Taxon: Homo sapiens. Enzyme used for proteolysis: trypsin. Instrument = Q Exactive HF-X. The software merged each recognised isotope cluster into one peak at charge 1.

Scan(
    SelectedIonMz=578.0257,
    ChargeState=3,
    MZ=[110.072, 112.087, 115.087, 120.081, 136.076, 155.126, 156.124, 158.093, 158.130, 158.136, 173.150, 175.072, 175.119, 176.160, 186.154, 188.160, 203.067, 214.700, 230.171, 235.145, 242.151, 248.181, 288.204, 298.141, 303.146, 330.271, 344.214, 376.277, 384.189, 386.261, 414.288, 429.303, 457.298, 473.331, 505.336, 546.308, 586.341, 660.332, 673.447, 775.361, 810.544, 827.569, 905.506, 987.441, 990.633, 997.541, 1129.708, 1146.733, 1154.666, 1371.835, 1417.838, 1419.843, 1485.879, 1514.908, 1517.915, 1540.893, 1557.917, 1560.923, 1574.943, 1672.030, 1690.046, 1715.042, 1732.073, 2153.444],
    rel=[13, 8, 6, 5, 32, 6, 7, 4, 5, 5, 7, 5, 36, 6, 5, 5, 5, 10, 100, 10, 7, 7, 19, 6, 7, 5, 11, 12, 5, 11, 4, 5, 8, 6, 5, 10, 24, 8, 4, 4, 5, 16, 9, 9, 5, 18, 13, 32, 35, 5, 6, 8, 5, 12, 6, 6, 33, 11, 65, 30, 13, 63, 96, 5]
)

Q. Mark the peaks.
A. 175.119 y1 +R, 827.569 y5, 414.288 y5^2+, 1146.733 y7 +YR, 344.214 b1 +(+229.16)-N, 457.298 b2 +L, 586.341 b3 +E, 905.506 b5 +YR, 158.093 y1-NH3, 810.544 y5-NH3, 1129.708 y7-NH3, 1371.835 y9-NH3, 429.303 a2, 1732.073 p, 112.087 imm(R-NH3), 136.076 imm(Y), 230.171 whole tag

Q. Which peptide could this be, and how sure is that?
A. (+229.16)-NLEYRPVK(+229.16)VR (0.99)

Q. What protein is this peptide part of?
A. Surfeit locus protein 1 (SURF1, Q15526), residues 114 to 123.

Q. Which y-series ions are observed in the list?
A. y1, y5 and y7.

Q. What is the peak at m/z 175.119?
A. m/z: 175.119 | Ion: y1 | Description: the last residue (R), charge 1+

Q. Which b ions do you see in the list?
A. b1, b2, b3 and b5.